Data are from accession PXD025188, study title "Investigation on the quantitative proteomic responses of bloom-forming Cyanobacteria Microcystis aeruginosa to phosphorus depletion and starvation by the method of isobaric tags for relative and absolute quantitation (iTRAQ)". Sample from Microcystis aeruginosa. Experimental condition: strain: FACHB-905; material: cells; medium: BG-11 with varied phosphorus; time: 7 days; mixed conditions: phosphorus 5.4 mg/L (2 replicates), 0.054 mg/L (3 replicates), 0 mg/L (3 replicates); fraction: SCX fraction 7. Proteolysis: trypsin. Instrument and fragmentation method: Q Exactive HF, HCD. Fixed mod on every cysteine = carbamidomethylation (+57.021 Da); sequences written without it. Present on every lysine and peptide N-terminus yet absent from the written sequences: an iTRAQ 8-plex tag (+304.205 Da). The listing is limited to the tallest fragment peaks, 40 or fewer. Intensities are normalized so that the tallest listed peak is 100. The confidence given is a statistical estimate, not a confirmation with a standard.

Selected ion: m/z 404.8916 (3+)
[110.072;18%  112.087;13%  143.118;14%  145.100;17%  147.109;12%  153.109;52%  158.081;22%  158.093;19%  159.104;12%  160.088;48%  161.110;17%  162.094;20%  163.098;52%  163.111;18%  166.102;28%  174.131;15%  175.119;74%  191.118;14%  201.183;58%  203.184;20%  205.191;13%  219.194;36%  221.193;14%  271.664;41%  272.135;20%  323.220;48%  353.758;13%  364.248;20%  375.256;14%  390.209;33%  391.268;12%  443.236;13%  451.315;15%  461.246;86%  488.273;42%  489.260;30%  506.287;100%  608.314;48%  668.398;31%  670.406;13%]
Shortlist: {"SNVFATNR": "secure, 99%"}
Mods: only the fixed ones | Calculated monoisotopic mass: 1211.6565 Da | Share of listed intensity explained: 42% | Cleavages seen: 5 of 7 | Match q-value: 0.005 | Protein: 30S ribosomal protein S1 (rps1, B0JTB0) | Species: Microcystis aeruginosa | Neutral mass: 1211.653 Da
Fragment matches:
[110.072;18%[?]  112.087;13%[R-NH3 immonium]  143.118;14%[?]  145.100;17%[?]  147.109;12%[?]  153.109;52%[?]  158.081;22%[?]  158.093;19%[y1-NH3]  159.104;12%[?]  160.088;48%[?]  161.110;17%[?]  162.094;20%[?]  163.098;52%[?]  163.111;18%[?]  166.102;28%[?]  174.131;15%[?]  175.119;74%[y1]  191.118;14%[?]  201.183;58%[?]  203.184;20%[?]  205.191;13%[?]  219.194;36%[?]  221.193;14%[?]  271.664;41%[?]  272.135;20%[y2-NH3]  323.220;48%[?]  353.758;13%[?]  364.248;20%[a1]  375.256;14%[?]  390.209;33%[y3]  391.268;12%[?]  443.236;13%[y4-H2O]  451.315;15%[?]  461.246;86%[y4]  488.273;42%[b2-H2O]  489.260;30%[b2-NH3]  506.287;100%[b2]  608.314;48%[y5]  668.398;31%[?]  670.406;13%[?]]